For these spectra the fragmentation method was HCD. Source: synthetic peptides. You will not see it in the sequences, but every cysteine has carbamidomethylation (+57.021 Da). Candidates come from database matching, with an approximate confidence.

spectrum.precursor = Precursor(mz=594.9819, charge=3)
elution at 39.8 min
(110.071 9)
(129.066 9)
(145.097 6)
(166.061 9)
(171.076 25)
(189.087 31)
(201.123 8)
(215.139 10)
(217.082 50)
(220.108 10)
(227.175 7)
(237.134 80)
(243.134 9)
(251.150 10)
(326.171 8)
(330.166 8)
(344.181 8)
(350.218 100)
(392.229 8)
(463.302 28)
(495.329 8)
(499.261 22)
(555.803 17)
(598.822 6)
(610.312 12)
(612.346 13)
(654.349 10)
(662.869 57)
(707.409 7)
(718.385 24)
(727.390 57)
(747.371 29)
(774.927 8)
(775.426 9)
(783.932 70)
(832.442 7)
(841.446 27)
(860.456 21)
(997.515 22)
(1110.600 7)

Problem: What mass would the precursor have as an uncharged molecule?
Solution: 1781.924 Da, obtained as 3 × (m/z − 1.00728).

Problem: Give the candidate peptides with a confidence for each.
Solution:
* TDLETLLHLHRFCK (99%)

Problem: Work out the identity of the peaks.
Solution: imm. H at 110.07, a2 at 189.09, internal-TL at 215.14, b2 at 217.08, internal-LL at 227.18, internal-LE at 243.13, internal-LH at 251.15, internal-LET-H2O at 326.17, b3 at 330.17, internal-LET at 344.18, y7²⁺ at 499.26, y8²⁺ at 555.80, y4 at 610.31, y9²⁺ at 612.35, y10-NH3²⁺ at 654.35, y10²⁺ at 662.87, y11-H2O²⁺ at 718.39, y11²⁺ at 727.39, y5 at 747.37, y12-H2O²⁺ at 774.93, y12-NH3²⁺ at 775.43, y12²⁺ at 783.93, y13-H2O²⁺ at 832.44, y13²⁺ at 841.45, y6 at 860.46, y7 at 997.52, y8 at 1110.60

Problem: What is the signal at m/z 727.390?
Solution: Identity of m/z 727.390: y11²⁺ - the last 11 residues (ETLLHLHRFCK), charge 2+.

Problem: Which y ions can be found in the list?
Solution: y4, y5, y6, y7, y8, y9, y10, y11, y12 and y13.

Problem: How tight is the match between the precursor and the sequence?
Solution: A theoretical m/z of 594.9822 puts the error at -0.5 ppm.